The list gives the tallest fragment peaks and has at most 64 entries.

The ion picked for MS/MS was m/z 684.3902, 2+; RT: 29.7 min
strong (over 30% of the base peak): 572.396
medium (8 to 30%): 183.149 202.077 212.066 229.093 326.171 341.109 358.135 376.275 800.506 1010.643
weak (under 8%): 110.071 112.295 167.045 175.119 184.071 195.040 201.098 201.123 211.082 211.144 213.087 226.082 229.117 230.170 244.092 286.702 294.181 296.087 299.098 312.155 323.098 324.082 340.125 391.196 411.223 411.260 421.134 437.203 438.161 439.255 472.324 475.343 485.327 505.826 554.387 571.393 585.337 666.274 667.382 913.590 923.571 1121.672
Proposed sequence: NNEPIDLPVK(+229.16) (confidence 0.99)
Modifications: a TMT 6/10/11-plex tag on K10
Intensity explained: 81%
Bonds covered: 7 of 9
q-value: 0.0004
Precursor neutral mass: 1366.766 Da
Residues the ladder does not order: D6-L7
Fragment ions: 183.149 [internal-PI-CO]; 201.098 [a(2)]; 201.123 [internal-ID-CO]; 211.082 [b(2)-H2O]; 211.144 [internal-PI]; 212.066 [b(2)-NH3]; 226.082 [internal-NE-H2O]; 229.093 [b(2)]; 229.117 [internal-ID]; 230.170 [cleaved tag]; 244.092 [internal-NE]; 326.171 [internal-PID]; 340.125 [b(3)-H2O]; 341.109 [b(3)-NH3]; 358.135 [b(3)]; 376.275 [y(1)]; 438.161 [b(4)-NH3]; 439.255 [internal-PIDL]; 475.343 [y(2)]; 505.826 [y(7)++]; 554.387 [y(3)-H2O]; 572.396 [y(3)]; 666.274 [b(6)-NH3]; 800.506 [y(5)]; 913.590 [y(6)]; 1010.643 [y(7)]; 1121.672 [y(8)-H2O]

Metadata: Sample species: Chryseobacterium sp. P567. Experimental condition: strain: WX1; material: cells; time: 24 h; medium: doxycycline degradation medium. Protease: trypsin. Fragmentation was carried out by HCD, with Orbitrap Exploris 480 as the instrument.